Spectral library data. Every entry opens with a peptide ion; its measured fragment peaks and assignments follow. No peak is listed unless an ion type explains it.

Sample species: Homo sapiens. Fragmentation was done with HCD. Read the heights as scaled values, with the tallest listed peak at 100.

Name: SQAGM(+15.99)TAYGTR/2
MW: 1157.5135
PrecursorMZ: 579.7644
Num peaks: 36
136.076 4 immonium Y
175.119 13 y1+
188.103 5 a2+
198.088 3 b2-H2O+
199.072 9 b2-NH3+
216.098 77 b2+
259.140 2 a3+
269.125 4 b3-H2O+
270.109 2 b3-NH3+
276.101 3 int(AGM(+15.99))
276.167 2 y2+
287.135 16 b3+
316.162 2 y3-NH3+
325.667 2 y6-H2O++
327.131 3 b4-NH3+
333.188 15 y3+
344.157 2 b4+
399.184 2 y7-H2O++
427.695 3 y8-H2O++
463.213 2 y9-H2O++
479.225 5 y4-NH3+
496.252 23 y4+
527.243 5 y10-H2O++
567.289 25 y5+
650.326 9 y6-H2O+
651.310 2 y6-NH3+
668.337 43 y6+
751.374 13 y7-CH4SO+
808.395 60 y8-CH4SO+
815.371 7 y7+
854.382 2 y8-H2O+
872.394 32 y8+
879.432 100 y9-CH4SO+
925.417 3 y9-H2O+
943.431 45 y9+
1054.461 2 y10-NH3+
Certainty: 99%

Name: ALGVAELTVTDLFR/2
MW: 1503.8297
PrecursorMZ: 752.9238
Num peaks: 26
120.081 21 immonium F
129.102 30 int(GV-CO)
157.097 5 int(GV)
157.134 42 a2+
175.119 6 y1+
185.129 32 b2+
201.086 8 int(AE)
201.123 6 int(TV)
228.134 9 int(GVA)
242.150 61 b3+
313.224 32 a4+
322.185 4 y2+
341.219 7 b4+
357.174 7 int(GVAE)
435.270 15 y3+
541.298 7 b6+
550.299 7 y4+
651.344 19 y5+
737.426 5 b8-H2O+
750.409 26 y6+
851.461 84 y7+
964.542 60 y8+
1093.589 46 y9+
1164.631 100 y10+
1320.700 17 y12+
1321.700 18 y12+ isotope
Certainty: 99%